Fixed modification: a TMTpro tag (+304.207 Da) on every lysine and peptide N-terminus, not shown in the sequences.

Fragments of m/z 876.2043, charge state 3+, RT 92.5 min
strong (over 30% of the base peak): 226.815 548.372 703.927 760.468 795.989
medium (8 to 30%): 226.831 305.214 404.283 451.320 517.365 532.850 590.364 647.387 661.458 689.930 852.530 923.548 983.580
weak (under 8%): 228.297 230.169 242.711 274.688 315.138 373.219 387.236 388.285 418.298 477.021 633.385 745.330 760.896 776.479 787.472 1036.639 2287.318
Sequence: VLKDDNLLALFDIPK, high
Modifications: only the fixed ones
Intensity explained: 70%
Backbone bonds with an ion: 13 of 14
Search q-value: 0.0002
Stretches of unproven order: K3-D4
Annotated peaks:
548.372	y2
795.989	b9^2
703.927	b7^2
760.468	b8^2
983.580	b12^2
661.458	y3
852.530	b10^2
647.387	b6^2
590.364	b5^2
451.320	y1
404.283	b1
532.850	b4^2
923.548	y5
305.214	intact tag
517.365	b2
776.479	y4
1036.639	y6
787.472	b9-NH3^2
274.688	y2^2

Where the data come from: Peptides were generated by digestion with trypsin. Note that the instrument was Orbitrap Fusion Lumos.